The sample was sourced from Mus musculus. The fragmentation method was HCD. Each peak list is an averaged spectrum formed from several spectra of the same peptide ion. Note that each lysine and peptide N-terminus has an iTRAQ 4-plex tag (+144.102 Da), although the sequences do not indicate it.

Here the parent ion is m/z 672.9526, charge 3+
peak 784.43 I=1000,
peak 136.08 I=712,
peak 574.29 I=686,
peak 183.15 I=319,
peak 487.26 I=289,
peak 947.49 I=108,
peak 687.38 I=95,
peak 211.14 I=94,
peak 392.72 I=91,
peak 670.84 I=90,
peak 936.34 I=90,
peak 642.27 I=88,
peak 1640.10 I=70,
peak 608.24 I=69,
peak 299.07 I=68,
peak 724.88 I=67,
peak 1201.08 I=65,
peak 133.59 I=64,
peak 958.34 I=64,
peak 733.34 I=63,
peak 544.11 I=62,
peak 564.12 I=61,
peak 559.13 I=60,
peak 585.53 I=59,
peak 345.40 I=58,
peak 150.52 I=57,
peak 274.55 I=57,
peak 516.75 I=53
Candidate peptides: {"SS[Phospho]SVGSS[Phospho]SSYPISSAGPR": "less likely, 10%", "SS[Phospho]SVGSSSS[Phospho]YPISSAGPR": "less likely, 5%", "SS[Phospho]SVGS[Phospho]SSSYPISSAGPR": "less likely, 5%", "SSS[Phospho]VGSS[Phospho]SSYPISSAGPR": "less likely, 5%"}
Fragment ions under the best match: 487.26 is y5, 574.29 is y6, 687.38 is y7, 784.43 is y8, 392.72 is y8^2, 947.49 is y9, 642.27 is b5, 183.15 is int(PI-CO), 211.14 is int(PI), 136.08 is imm(Y)